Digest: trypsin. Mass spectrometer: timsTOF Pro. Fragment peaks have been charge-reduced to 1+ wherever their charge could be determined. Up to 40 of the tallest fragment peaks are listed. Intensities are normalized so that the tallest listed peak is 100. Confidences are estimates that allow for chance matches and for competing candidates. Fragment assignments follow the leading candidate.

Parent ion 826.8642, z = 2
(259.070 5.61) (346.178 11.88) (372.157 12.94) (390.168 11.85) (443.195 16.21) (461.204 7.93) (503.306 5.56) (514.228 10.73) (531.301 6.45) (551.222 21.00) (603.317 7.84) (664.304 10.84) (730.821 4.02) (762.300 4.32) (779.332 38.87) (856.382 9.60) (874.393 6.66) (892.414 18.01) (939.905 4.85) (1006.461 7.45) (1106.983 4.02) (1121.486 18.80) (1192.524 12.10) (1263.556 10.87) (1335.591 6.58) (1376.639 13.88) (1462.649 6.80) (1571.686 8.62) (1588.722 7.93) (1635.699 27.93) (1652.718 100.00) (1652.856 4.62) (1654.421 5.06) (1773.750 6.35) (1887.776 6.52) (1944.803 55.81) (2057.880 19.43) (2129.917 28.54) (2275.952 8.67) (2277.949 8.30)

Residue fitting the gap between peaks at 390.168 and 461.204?
Spacing 71.036 -> alanine (A), residue mass 71.037.

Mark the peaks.
259.070 b2-18
372.157 b3-18
390.168 b3
443.195 b4-18
461.204 b4
514.228 b5-18
551.222 y4
664.304 y5
762.300 y6-17
779.332 y6
856.382 b8-18
874.393 b8
892.414 y7
1006.461 y8
1121.486 y9
1192.524 y10
1263.556 y11
1376.639 y12
1652.718 precursor

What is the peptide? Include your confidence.
EM(ox)LAADNLDIDNM(ox)R 0.99

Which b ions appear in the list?
b3, b4 and b8.